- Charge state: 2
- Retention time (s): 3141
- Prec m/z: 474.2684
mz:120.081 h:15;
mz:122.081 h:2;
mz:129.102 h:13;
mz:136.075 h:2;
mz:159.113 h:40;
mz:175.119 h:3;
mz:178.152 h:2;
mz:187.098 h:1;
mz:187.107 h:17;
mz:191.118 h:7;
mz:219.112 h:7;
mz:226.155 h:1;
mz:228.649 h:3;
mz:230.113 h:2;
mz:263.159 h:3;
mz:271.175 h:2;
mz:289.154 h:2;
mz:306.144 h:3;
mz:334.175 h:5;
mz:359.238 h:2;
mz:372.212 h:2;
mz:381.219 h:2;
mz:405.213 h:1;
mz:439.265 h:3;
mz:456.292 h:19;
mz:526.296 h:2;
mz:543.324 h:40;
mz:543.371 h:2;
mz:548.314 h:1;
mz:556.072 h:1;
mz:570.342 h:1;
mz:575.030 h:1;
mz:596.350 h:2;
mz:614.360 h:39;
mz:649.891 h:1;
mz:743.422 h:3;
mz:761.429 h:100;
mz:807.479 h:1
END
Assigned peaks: 175.119 [y1], 359.238 [y3], 456.292 [y4], 228.649 [y4 2+], 543.324 [y5], 614.360 [y6], 761.429 [y7], 381.219 [y7 2+], 187.107 [b2], 334.175 [b3], 405.213 [b4], 271.175 [y2-NH3], 439.265 [y4-NH3], 526.296 [y5-NH3], 263.159 [y5-H2O 2+], 596.350 [y6-H2O], 743.422 [y7-H2O], 372.212 [y7-H2O 2+], 159.113 [a2], 191.118 [internal-FA-CO], 219.112 [internal-FA], 306.144 [internal-FAS], 120.081 [F immonium]
Best candidate: SVFASPALR
Conf.: firm, 99%
Alternative assignments: none found
Precursor mass error: -1.4 ppm; Explained intensity: 91%; Bonds covered: 6 of 8; From protein: Ubiquitin-associated and SH3 domain-containing protein A (UBASH3A, P57075); Location: 477-485; Neutral mass: 946.522 Da

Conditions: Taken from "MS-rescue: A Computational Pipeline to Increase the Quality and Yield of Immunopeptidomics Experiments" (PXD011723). The sample was taken from Homo sapiens. Sample details: strain: Jurkat; material: cells; health: T-cell acute lymphoblastic leukemia; treatment: lysis with sodium deoxycholate; dose: 0.25% (w/v); extract: HLA class I immunoprecipitation (W6/32); fraction: pooled odd fractions. Sample preparation did not include digestion with a protease. The spectra were recorded on Orbitrap Fusion Lumos.